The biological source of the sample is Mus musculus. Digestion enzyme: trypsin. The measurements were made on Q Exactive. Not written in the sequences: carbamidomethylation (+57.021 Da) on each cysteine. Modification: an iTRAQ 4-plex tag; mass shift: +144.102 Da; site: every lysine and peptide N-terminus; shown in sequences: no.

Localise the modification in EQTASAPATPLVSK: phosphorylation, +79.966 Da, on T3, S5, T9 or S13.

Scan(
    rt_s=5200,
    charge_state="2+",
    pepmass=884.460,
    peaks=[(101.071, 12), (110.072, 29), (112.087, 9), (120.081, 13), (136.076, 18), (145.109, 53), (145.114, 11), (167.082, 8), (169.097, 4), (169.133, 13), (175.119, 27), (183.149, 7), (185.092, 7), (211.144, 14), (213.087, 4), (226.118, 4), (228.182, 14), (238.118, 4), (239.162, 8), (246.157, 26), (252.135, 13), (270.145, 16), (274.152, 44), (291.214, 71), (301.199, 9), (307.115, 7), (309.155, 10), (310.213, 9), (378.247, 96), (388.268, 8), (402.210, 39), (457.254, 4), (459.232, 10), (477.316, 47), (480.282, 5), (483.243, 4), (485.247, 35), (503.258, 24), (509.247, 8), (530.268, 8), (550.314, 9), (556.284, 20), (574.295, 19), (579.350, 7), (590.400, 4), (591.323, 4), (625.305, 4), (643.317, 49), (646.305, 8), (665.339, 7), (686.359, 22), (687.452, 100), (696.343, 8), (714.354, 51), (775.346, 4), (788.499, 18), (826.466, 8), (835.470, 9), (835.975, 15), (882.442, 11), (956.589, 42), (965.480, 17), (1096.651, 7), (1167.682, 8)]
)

Answer: S5 (EQTAS[Phospho]APATPLVSK). The ions b3 at 503.258 and b4 at 574.295 fit S5 and not T3. Looking at y6 at 788.499 and y8 at 956.589, the match is with S5, not with T9. There is a fit between y2 at 378.247, y3 at 477.316 and y5 at 687.452 and S5, and none between y2 at 378.247, y3 at 477.316 and y5 at 687.452 and S13.

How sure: 0.99
Ion assignments:
291.214 y1
378.247 y2
477.316 y3
590.400 y4
687.452 y5
788.499 y6
956.589 y8
274.152 b1
402.210 b2
503.258 b3
574.295 b4
1096.651 y10-H3PO4
1167.682 y11-H3PO4
485.247 b3-H2O
556.284 b4-H2O
643.317 b5-H3PO4
714.354 b6-H3PO4
882.442 b8-H3PO4
246.157 a1
835.470 precursor-H3PO4^2+
169.097 int. AP
183.149 int. PL-CO
211.144 int. PL
252.135 int. PAT-H2O
270.145 int. PAT
310.213 int. PLV
480.282 int. PATPL
579.350 int. PATPLV
101.071 Q immonium
145.109 intact tag
835.975 precursor-H3PO4^2+ isotope